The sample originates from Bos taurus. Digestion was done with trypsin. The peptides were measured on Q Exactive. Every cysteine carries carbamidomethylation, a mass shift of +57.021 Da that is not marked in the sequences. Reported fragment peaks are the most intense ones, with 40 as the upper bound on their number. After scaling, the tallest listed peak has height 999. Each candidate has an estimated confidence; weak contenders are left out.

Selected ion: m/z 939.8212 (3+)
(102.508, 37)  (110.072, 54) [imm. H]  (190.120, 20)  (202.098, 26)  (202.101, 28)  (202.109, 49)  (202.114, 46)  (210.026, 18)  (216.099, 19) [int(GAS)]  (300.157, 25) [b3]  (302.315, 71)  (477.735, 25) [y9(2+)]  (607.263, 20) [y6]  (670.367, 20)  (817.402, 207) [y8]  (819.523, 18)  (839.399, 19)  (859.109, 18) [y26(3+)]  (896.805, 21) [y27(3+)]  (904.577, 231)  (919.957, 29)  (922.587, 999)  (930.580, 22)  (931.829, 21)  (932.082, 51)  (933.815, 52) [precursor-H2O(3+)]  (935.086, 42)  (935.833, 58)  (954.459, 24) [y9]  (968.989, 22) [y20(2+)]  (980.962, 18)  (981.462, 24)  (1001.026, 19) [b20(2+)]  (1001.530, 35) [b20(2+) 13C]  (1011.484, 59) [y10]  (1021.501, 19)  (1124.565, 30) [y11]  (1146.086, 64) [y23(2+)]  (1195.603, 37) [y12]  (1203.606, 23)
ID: ELGLNPEKVNTEGGAIALGHPLGASGCR
How sure: good, 90%
Other contenders: none close
Calculated monoisotopic mass: 2816.4239 Da
Mass error: +6.3 ppm
Cleavages seen: 11 of 27
Observed mass: 2816.442 Da